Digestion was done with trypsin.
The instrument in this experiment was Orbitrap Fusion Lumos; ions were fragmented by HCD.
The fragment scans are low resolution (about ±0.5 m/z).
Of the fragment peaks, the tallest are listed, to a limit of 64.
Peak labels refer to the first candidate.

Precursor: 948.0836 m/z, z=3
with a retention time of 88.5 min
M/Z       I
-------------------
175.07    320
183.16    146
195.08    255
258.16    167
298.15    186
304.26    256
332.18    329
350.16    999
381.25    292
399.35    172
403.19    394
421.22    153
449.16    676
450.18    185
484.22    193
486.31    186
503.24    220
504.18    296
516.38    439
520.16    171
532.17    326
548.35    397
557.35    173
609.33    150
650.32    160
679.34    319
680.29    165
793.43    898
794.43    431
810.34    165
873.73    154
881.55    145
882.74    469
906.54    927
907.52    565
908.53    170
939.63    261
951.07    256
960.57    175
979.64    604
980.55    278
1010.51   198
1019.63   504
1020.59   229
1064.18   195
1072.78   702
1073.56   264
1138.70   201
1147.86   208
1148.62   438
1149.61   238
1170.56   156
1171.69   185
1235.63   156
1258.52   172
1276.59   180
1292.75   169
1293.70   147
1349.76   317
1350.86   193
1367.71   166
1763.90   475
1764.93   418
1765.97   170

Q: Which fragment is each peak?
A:
  304.26 y2
  403.19 y3
  516.38 y4
  679.34 y5
  793.43 y6
  906.54 y7
  1019.63 y8
  1148.62 y9
  1235.63 y10
  1292.75 y11
  1349.76 y12
  1763.90 y16
  882.74 y16^2
  951.07 y17^2
  979.64 y18^2
  1072.78 y19^2
  1147.86 y20^2
  350.16 b3
  449.16 b4
  548.35 b5
  332.18 b3-H2O
  421.22 a4
  175.07 y1 or a2
  450.18 b4 M+1
  680.29 y5 M+1
  794.43 y6 M+1
  907.52 y7 M+1
  1020.59 y8 M+1
  1149.61 y9 M+1
  1293.70 y11 M+1
  1350.86 y12 M+1
  1764.93 y16 M+1

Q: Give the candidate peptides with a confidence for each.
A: DSM[+15.9949]VVC[+47.9847]WGHPDSDGGSEIINYIVER (high)

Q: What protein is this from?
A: Titin (TTN, Q8WZ42), residues 22596 to 22620.